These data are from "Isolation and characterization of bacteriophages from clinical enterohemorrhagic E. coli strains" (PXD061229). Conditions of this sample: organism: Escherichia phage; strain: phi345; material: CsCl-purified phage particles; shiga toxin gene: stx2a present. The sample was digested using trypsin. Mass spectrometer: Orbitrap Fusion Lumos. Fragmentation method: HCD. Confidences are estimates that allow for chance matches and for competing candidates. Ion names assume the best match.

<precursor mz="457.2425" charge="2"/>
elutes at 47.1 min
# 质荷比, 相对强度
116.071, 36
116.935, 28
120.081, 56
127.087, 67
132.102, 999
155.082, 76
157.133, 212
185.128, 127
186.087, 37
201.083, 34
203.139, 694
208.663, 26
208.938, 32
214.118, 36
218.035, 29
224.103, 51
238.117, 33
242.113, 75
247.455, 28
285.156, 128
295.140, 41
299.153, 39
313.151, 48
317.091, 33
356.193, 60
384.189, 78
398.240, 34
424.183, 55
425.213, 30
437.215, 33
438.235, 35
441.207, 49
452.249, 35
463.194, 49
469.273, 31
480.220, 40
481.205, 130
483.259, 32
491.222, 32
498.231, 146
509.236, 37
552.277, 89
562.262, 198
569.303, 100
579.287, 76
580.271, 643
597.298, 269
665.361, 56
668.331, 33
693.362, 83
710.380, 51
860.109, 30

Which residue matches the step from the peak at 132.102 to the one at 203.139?
Subtraction gives 71.037, which matches the residue mass of alanine (A) (71.037).

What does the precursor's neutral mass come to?
912.470 Da, where the mass equals 2 times (m/z − 1.00728).

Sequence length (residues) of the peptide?
Residue count: 10.

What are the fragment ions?
127.09,a2
132.10,y1
155.08,b2
185.13,y2-H2O
186.09,int(AN)
203.14,y2
214.12,a3
224.10,b3-H2O
242.11,b3
285.16,a4
295.14,b4-H2O
313.15,b4
356.19,a5
384.19,b5
398.24,y4-H2O
441.21,int(PSAAN)
480.22,b6-H2O
481.21,b6-NH3
498.23,b6
569.30,a7
579.29,b7-H2O
580.27,b7-NH3
597.30,b7

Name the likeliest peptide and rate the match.
GPSAANVNAI (prob. 99%)

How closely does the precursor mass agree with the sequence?
The mass error is +4.3 ppm, as the calculated m/z is 457.2405.

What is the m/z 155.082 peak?
The peak at m/z 155.082 is b2: the first 2 residues (GP), charge 1+.

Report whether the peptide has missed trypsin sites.
Missed sites: 0.